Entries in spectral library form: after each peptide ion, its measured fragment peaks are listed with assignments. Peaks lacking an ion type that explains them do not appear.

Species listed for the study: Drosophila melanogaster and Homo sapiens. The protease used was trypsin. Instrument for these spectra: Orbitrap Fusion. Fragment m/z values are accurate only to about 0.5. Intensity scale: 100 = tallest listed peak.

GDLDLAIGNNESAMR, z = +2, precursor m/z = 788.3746
157.08,5 [y1-H2O+]
173.09,4 [b2+]
175.14,12 [y1+]
286.17,13 [b3+]
306.19,4 [y2+]
383.15,6 [b4-H2O+]
401.16,27 [b4+]
402.15,8 [b4+ iso1]
464.19,9 [y4+]
486.20,8 [a5+]
514.20,13 [b5+]
557.25,6 [a6+]
567.20,6 [b6-H2O+]
585.25,26 [b6+]
586.21,9 [b6+ iso1]
593.17,4 [y5+]
698.30,5 [b7+]
707.28,6 [y6+]
821.30,13 [y7+]
822.27,7 [y7+ iso1]
861.27,7 [y8-NH3+]
878.28,100 [y8+]
879.26,56 [y8+ iso1]
974.37,5 [y9-NH3+]
991.35,61 [y9+]
992.38,39 [y9+ iso1]
1062.40,48 [y10+]
1063.37,31 [y10+ iso1]
1175.47,7 [y11+]
How sure: 0.99

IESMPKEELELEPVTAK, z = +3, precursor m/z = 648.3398
129.16,32 [y1-H2O+]
147.17,14 [y1+]
215.17,83 [a2+]
218.21,23 [y2+]
243.20,60 [b2+]
312.19,12 [b3-H2O+]
319.28,31 [y3+]
330.17,26 [b3+]
515.32,84 [y5+]
516.31,25 [y5+ iso1]
626.31,15 [y6-H2O+]
644.30,23 [y6+]
645.30,10 [y6+ iso1]
693.45,12 [y12++]
742.06,100 [y13++]
757.35,35 [y7+]
758.35,18 [y7+ iso1]
807.57,10 [y14++]
851.13,48 [y15++]
886.39,22 [y8+]
887.39,12 [y8+ iso1]
915.58,29 [y16++]
944.32,16 [b8+]
945.26,11 [b8+ iso1]
999.45,10 [y9+]
How sure: 0.99